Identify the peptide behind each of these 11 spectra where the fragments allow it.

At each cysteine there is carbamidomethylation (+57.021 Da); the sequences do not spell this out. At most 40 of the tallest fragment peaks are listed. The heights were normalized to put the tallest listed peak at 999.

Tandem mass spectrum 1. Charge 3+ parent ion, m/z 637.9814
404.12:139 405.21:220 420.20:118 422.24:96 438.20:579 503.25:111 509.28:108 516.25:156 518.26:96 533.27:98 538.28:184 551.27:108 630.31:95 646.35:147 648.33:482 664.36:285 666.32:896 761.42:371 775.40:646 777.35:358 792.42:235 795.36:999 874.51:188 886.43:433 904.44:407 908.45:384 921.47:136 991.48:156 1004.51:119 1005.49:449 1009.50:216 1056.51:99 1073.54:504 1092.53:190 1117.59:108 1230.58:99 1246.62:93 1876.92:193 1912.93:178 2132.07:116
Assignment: HTQAVEELT[-18.0106]EQLEQFK
ID confidence: 80%
Close rivals: HTQAVEELTE[-18.0106]QLEQFK (10%)
The peaks do not settle the modification site.
Protein: Myosin-11 (Myh11, O08638)
Assignments, assuming the first: 795.36 = b7, 666.32 = b6, 775.40 = y6-NH3, 438.20 = b4, 904.44 = y7-NH3, 908.45 = b8, 777.35 = b7-H2O, 664.36 = y5, 792.42 = y6, 405.21 = y3-NH3, 991.48 = b9, 646.35 = y5-H2O, 921.47 = y7, 1004.51 = y8, 420.20 = b4-H2O, 551.27 = y4, 1117.59 = y9, 1230.58 = b11-H2O, 533.27 = y4-H2O, 518.26 = int(LEQF), 422.24 = y3, 1246.62 = y10

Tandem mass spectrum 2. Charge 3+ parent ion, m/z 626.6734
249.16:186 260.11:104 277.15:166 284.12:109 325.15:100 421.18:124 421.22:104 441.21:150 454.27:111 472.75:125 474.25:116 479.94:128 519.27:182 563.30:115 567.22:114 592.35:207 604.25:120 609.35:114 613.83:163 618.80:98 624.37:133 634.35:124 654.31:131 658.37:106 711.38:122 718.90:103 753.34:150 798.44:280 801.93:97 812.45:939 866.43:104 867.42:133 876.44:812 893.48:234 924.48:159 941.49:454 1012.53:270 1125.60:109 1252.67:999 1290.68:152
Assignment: EKPSPLTLAPHDFANIK
ID confidence: 90%
Modifications: none; Elemental formula: C86H136N22O25; Calculated mass: 1877.0047 Da; Precursor error: -3.4 ppm; Protein: Coatomer subunit beta (Copb1, Q9JIF7); Cleavage: one end was not made by the enzyme
Assignments: 941.49 = y8, 1012.53 = y9, 592.35 = y5, 613.83 = y11++, 634.35 = b6-H2O, 563.30 = y10++, 1125.60 = y10, 718.90 = y13++, 801.93 = y15-H2O++

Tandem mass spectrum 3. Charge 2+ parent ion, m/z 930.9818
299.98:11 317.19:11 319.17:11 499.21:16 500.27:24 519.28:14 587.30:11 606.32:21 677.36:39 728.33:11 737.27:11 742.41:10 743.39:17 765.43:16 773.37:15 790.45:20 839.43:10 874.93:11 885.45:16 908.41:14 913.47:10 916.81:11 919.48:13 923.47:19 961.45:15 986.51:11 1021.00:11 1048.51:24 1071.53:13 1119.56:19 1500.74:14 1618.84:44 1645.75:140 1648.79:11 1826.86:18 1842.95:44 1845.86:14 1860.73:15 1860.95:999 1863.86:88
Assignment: LEKEELAEELASSLSGR
ID confidence: 90%
Modifications: none; Elemental formula: C78H133N21O31; Calculated mass: 1859.9476 Da; Precursor error: +0.8 ppm; Protein: Myosin-11 (Myh11, O08638); Cleavage: one end was not made by the enzyme
Assignments: 1860.95 = p, 1618.84 = y15, 677.36 = y7, 1048.51 = y10, 500.27 = b4, 606.32 = y6, 790.45 = y8, 1119.56 = y11, 519.28 = y5, 1071.53 = b9, 919.48 = y9, 319.17 = y3, 742.41 = b6

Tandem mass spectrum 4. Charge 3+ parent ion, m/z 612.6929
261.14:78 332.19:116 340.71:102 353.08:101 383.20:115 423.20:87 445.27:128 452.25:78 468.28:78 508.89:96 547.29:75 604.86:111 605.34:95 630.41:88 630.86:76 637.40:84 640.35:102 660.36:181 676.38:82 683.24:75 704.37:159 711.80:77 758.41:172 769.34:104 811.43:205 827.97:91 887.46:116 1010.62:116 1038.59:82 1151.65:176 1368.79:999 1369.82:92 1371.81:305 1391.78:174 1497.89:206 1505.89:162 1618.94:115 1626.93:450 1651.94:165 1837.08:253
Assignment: [+26.0157]-ALEKPERPFLAILGGAK
ID confidence: 35%
Assignments: 1368.79 = y13, 1391.78 = b12, 445.27 = y5, 332.19 = y4, 1618.94 = b15, 383.20 = int(PER), 676.38 = y13-NH3++, 468.28 = b4, 630.86 = b11-H2O++

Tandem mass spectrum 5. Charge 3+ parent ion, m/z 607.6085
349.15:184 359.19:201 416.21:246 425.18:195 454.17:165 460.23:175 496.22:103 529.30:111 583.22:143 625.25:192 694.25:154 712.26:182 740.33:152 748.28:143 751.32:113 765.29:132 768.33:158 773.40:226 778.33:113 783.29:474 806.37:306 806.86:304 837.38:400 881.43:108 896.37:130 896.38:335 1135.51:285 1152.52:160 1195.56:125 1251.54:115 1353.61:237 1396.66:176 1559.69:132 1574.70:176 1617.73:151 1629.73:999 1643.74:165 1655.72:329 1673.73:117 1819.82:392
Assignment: no peptide assigned

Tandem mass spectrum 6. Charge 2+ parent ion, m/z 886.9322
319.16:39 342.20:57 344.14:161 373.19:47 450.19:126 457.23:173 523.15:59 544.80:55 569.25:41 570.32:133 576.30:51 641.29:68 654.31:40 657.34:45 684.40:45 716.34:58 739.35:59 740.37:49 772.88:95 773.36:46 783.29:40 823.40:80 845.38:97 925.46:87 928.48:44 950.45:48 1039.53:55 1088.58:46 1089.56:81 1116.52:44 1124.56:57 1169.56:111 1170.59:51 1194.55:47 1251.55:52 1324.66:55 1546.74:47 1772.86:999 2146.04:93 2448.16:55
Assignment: LDLDFPNLPYLMDGK with a sodium ion in place of a proton (+21.982 Da); the site is not settled
ID confidence: 40%
Assignments: 1772.86 = p, 457.23 = b4, 1169.56 = y10, 845.38 = y7, 772.88 = y13++, 716.34 = y12++, 342.20 = b3, 1170.59 = b10-H2O, 928.48 = b8

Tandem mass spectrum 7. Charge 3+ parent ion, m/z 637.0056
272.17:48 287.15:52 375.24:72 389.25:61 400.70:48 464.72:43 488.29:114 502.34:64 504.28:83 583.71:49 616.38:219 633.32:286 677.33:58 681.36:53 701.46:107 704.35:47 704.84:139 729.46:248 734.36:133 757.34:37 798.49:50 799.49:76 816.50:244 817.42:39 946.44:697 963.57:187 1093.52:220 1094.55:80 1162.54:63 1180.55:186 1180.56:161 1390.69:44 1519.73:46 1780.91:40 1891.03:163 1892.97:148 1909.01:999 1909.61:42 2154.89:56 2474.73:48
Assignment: KLFIGGLSFET[-18.0106]TEESLR
ID confidence: 65%
Close rivals: KLFIGGLSFE[-18.0106]TTEESLR (20%)
The peaks do not settle the modification site.
Protein: Heterogeneous nuclear ribonucleoproteins A2/B1 (Hnrnpa2b1, O88569)
Assignments, assuming the first: 1909.01 = p, 946.44 = y8, 633.32 = y5, 729.46 = b7, 816.50 = b8, 1093.52 = y9, 616.38 = b6, 963.57 = b9, 1180.55 = y10, 734.36 = y6, 504.28 = y4, 375.24 = y3, 502.34 = b4, 1162.54 = y10-H2O, 389.25 = b3, 798.49 = b8-H2O, 704.35 = y13++, 464.72 = y8-H2O++, 1780.91 = y16, 817.42 = y7

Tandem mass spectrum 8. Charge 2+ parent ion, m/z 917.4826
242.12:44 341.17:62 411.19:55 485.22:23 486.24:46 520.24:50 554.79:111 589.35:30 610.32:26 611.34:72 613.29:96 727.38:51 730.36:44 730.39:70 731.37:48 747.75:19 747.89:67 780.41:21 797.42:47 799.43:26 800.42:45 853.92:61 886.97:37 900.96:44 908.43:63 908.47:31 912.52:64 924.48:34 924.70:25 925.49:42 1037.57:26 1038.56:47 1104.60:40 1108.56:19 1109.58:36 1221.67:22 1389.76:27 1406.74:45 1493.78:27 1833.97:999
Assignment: [+26.0157]-TNVSGGAIALGHPLGGSGSR
ID confidence: 40%
Assignments: 554.79 = y12++, 613.29 = b7, 611.34 = y13++, 730.39 = y8, 411.19 = b4-NH3, 520.24 = y6, 797.42 = b9, 1406.74 = y16, 242.12 = b2, 908.47 = p-H2O++, 1493.78 = y17, 1221.67 = y13

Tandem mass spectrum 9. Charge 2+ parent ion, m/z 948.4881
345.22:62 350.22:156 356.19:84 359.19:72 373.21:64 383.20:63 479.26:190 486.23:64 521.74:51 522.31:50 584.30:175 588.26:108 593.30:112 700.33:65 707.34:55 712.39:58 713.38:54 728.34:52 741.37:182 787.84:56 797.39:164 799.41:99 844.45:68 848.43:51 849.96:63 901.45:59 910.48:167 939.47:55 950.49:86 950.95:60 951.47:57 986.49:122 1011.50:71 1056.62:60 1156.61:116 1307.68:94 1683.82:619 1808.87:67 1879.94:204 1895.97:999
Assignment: VIHENFGIVEGLMTTVH
ID confidence: 99%
Modifications: none; Elemental formula: C85H134N22O25S; Calculated mass: 1894.9611 Da; Precursor error: +0.3 ppm; Protein: Glyceraldehyde-3-phosphate dehydrogenase, testis-specific (Gapdhs, Q64467); Cleavage: one end was not made by the enzyme
Assignments: 1895.97 = p, 1683.82 = y15, 479.26 = b4, 910.48 = b8, 797.39 = b7, 350.22 = b3, 986.49 = y9, 1156.61 = y11, 593.30 = b5, 356.19 = y3, 939.47 = p-H2O++

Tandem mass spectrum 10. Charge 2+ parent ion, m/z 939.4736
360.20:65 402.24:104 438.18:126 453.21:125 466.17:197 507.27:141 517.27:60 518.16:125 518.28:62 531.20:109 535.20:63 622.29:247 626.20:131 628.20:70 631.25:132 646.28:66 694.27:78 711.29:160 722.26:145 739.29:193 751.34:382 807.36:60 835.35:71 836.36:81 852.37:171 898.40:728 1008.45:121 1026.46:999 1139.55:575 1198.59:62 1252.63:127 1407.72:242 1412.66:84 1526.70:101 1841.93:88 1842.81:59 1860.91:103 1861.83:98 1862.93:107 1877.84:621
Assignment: QNLDPLFEQYIN[+0.9840]NLR
ID confidence: 55%
Close rivals: CGGPAPGVRTVYRFANR (10%)
The evidence is split between these peptides.
Assignments, assuming the first: 1407.72 = y11, 453.21 = b4-H2O, 402.24 = y3, 517.27 = y4

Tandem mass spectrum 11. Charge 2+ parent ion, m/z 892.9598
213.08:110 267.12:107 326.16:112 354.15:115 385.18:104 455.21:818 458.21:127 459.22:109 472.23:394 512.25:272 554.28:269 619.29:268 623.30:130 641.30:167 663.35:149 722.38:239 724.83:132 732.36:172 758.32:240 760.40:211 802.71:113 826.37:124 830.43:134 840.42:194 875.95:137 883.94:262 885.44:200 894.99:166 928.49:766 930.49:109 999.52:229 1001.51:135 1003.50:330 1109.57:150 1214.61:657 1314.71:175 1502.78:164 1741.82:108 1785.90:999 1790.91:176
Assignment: QTLEVSQAPVIFSHSAA
ID confidence: 90%
Modifications: none; Elemental formula: C79H125N21O26; Calculated mass: 1783.9105 Da; Precursor error: -3.0 ppm; Protein: Dipeptidase 3 (Dpep3, Q9DA79); Cleavage: one end was not made by the enzyme
Assignments: 455.21 = b4-NH3, 928.49 = y9, 1214.61 = y12, 472.23 = b4, 554.28 = b5-NH3, 619.29 = y6, 883.94 = p-H2O++, 999.52 = y10, 760.40 = b14-H2O++, 840.42 = b8-NH3, 732.36 = y7, 641.30 = b6-NH3, 1109.57 = y11-H2O, 385.18 = y4

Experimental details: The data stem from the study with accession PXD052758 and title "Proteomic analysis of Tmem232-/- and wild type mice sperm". The sample was obtained from Mus musculus. Cleavage enzyme: trypsin. Tandem mass spectra were obtained on timsTOF Pro. Fragment peaks have been charge-reduced to 1+ wherever their charge could be determined.